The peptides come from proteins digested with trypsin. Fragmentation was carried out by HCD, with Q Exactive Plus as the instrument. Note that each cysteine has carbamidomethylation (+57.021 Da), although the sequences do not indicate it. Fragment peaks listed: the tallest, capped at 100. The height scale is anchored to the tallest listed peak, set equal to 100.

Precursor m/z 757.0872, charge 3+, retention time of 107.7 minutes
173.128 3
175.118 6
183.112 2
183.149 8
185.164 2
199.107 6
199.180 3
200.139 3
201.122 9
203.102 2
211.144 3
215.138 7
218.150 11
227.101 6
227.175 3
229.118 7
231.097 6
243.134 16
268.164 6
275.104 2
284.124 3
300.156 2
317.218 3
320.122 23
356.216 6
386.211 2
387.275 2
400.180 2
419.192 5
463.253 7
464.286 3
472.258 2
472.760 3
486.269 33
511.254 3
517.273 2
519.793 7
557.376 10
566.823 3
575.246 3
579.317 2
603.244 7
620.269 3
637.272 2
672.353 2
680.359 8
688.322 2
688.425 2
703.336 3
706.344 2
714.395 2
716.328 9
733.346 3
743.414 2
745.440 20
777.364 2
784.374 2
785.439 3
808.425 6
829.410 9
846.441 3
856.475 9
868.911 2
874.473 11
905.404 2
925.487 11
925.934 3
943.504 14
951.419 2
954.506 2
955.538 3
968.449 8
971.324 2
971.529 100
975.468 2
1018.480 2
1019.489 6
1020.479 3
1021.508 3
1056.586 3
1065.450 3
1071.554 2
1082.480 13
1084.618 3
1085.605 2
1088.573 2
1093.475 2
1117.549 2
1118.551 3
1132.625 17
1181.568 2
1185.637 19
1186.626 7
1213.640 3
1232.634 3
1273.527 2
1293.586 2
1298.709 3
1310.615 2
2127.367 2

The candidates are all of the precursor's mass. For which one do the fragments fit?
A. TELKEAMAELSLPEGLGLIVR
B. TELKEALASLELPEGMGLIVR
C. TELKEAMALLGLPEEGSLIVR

B = TELKEALASLELPEGMGLIVR. Matched b and y ion counts: 6 for A, 19 for B and 6 for C.

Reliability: very high
Marked peaks: y1+ +R 175.118 | y3+ +IV 387.275 | y5+ +GL 557.376 | y6+ +M 688.425 | y7+ +G 745.440 | y8+ +E 874.473 | y9+ +P 971.529 | y9++ 486.269 | y10+ +L 1084.618 | y11+ +E 1213.640 | b2+ +TE 231.097 | b6+ 672.353 | b7+ +L 785.439 | b8+ +A 856.475 | b9+ +S 943.504 | b9++ 472.258 | b10+ +L 1056.586 | b11+ +E 1185.637 | b12+ +L 1298.709 | y9-NH3+ 954.506 | b9-H2O+ 925.487 | b9-H2O++ 463.253 | b10-H2O++ 519.793 | a2+ 203.102 | internal SL-CO 173.128 | internal SL-H2O 183.112 | internal LP-CO 183.149 | internal PE-CO 199.107 | internal LI-CO 199.180 | internal SL 201.122 | internal LP 211.144 | internal EL-CO 215.138 | internal PE 227.101 | internal LI 227.175 | internal EL 243.134 | internal PEG 284.124 | internal LEL 356.216